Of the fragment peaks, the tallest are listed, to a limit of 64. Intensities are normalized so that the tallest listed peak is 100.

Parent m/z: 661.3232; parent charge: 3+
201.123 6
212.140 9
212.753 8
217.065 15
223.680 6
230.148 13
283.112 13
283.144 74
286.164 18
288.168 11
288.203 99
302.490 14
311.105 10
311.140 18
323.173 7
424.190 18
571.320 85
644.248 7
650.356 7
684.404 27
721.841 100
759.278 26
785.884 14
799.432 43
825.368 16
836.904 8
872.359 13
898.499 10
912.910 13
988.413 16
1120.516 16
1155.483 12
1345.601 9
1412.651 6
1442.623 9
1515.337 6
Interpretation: FYTKPPQC(+119.00)VDIPADLR (confidence 90%)
Elemental formula: C88H136N22O26S2 | Calculated monoisotopic mass: 1980.9438 Da | Precursor mass error: +2.0 ppm | Explained intensity: 72% | Backbone bonds with an ion: 9 of 15 | Protein: Secreted frizzled-related protein 1 (SFRP1, Q8N474) | Position in protein: 51-66 | Taxon: Homo sapiens | Measured neutral mass: 1980.948 Da | Residues whose order the peaks leave open: F1-Y2, P5-Q7, P12-D14, L15-R16
Peak identities:
internal TK-18	212.14
internal TK	230.15
a2	283.14
y5^2	286.16
y2	288.20
b2	311.14
internal PPQ	323.17
y5	571.32
y6	684.40
y12^2	721.84
internal PPQC(+119.00)VD	759.28
y13^2	785.88
y7	799.43
y8	898.50
y9	1120.52

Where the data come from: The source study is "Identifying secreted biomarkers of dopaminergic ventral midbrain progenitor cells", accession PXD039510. Sample from Homo sapiens. Sample conditions: method: label-free LC-MS/MS, Q Exactive HF-X. The proteins underwent trypsin digestion. Fragmentation | HCD.